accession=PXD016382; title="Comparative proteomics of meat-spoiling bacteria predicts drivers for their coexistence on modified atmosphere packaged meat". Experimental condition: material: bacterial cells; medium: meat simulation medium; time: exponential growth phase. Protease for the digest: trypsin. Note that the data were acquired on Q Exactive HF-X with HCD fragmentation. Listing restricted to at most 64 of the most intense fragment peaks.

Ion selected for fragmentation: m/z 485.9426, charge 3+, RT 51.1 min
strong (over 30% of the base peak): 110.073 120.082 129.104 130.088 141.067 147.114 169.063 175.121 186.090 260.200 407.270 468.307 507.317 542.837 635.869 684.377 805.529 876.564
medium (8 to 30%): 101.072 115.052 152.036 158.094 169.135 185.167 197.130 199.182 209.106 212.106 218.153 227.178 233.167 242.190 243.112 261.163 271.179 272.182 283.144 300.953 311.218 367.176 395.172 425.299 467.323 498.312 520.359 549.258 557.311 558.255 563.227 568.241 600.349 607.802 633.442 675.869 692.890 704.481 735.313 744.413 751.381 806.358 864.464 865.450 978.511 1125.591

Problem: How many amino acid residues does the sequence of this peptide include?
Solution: Peptide length = 14 residues.

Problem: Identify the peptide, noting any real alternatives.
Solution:
#1 ANADAHATALLFLK | 0.99

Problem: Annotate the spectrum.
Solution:
mz,ion
110.073,imm. H
120.082,imm. F
129.104,y1-H2O
130.088,y1-NH3
147.114,y1
158.094,a2
169.063,b2-NH3
186.090,b2
199.182,int. LL-CO
209.106,int. AH
227.178,int. LL
233.167,int. LF-CO
242.190,y2-H2O
260.200,y2
261.163,int. LF
395.172,int. ADAH
407.270,y3
498.312,y9-H2O++
507.317,y9++
520.359,y4
542.837,y10++
563.227,b6-NH3
600.349,y11++
633.442,y5
635.869,y12++
684.377,y13-NH3++
692.890,y13++
704.481,y6
735.313,b8-NH3
805.529,y7
806.358,b9-NH3
876.564,y8

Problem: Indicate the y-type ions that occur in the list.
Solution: y1, y2, y3, y4, y5, y6, y7, y8, y9, y10, y11, y12 and y13.

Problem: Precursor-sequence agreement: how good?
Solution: Referenced to the computed m/z of 485.9367, the error is +12.2 ppm.